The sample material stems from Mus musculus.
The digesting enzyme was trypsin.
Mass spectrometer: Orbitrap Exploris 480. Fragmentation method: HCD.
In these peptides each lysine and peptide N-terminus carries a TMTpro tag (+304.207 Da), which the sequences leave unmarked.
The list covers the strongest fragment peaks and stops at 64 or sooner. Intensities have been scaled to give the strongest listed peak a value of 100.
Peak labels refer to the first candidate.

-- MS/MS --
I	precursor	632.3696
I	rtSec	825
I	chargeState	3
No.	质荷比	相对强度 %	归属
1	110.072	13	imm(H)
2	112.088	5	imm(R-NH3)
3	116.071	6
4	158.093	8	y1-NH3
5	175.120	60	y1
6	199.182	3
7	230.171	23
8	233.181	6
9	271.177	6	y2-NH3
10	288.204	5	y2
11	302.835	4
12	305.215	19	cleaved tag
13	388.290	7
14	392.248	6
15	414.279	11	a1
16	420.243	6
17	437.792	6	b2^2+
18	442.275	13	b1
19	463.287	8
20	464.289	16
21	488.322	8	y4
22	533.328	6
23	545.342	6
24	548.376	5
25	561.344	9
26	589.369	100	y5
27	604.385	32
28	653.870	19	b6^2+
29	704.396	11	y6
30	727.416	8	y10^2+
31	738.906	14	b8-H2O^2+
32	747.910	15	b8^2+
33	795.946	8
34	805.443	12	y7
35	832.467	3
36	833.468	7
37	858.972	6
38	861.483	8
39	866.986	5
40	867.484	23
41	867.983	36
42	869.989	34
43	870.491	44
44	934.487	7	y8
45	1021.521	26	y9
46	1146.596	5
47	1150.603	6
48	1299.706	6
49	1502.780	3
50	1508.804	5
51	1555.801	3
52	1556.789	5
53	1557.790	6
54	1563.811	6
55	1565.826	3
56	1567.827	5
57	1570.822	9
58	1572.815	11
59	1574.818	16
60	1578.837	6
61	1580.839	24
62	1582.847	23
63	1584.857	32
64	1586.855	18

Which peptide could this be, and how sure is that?
HKSETDTSLIR
ID confidence: 99%
Other possibilities: none found

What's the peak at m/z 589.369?
The signal at m/z 589.369 corresponds to y5, namely the last 5 residues (TSLIR), charge 1+.

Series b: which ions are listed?
b1, b2, b6 and b8.

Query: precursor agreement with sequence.
By calculation the m/z is 632.3662, which means an error of +5.3 ppm.

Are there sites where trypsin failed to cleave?
1 altogether: after K2.